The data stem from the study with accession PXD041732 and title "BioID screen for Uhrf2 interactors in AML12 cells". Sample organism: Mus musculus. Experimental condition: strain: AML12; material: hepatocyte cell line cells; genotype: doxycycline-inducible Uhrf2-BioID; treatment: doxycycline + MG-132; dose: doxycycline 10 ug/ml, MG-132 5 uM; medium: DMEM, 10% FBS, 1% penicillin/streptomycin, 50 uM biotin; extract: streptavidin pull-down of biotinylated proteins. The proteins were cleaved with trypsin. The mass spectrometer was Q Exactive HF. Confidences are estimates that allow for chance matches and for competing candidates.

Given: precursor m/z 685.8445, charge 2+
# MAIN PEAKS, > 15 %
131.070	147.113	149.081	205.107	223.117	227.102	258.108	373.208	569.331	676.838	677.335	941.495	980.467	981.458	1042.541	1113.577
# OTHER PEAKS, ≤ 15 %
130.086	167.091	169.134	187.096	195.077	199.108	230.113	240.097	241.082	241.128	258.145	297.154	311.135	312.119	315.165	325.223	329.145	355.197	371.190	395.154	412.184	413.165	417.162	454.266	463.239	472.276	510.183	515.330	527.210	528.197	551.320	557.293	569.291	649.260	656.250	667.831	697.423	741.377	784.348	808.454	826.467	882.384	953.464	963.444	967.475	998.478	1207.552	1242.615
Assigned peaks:
y1+ +K	147.113
y3+ +PE	373.208
y4+ +V	472.276
y5+ +P	569.331
y6+ +K	697.423
y7+ +E	826.467
y8+ +D	941.495
y9+ +T	1042.541
y10+ +A	1113.577
y10++	557.293
y11+ +E	1242.615
b2+ +QE	258.108
b3+ +A	329.145
b9+	998.478
y1-NH3+	130.086
y2-H2O+	258.145
y3-H2O+	355.197
y4-H2O+	454.266
y5-H2O+	551.320
y7-H2O+	808.454
b2-H2O+	240.097
b2-NH3+	241.082
b3-H2O+	311.135
b3-NH3+	312.119
b4-H2O+	412.184
b4-NH3+	413.165
b5-H2O+	527.210
b5-NH3+	528.197
b6-H2O+	656.250
b7-H2O+	784.348
b8-NH3+	882.384
b9-H2O+	980.467
b9-NH3+	981.458
b11-NH3+	1207.552
a2+	230.113
parent-H2O++	676.838
parent-NH3++	677.335
int. PE-CO	199.108
int. PE	227.102
int. KPV	325.223
int. EATD	417.162
Best match: QEATDEKPVPEK
Confidence: near certain, 99%
Could also be: none in contention
PTMs: none
Elemental formula: C58H95N15O23
Calculated monoisotopic mass: 1369.6725 Da
Backbone bonds with an ion: 10 of 11
Protein match: Proliferation marker protein Ki-67 (Mki67, E9PVX6)
Residues: 2958-2969
Order not fixed by the main ion series: P10-E11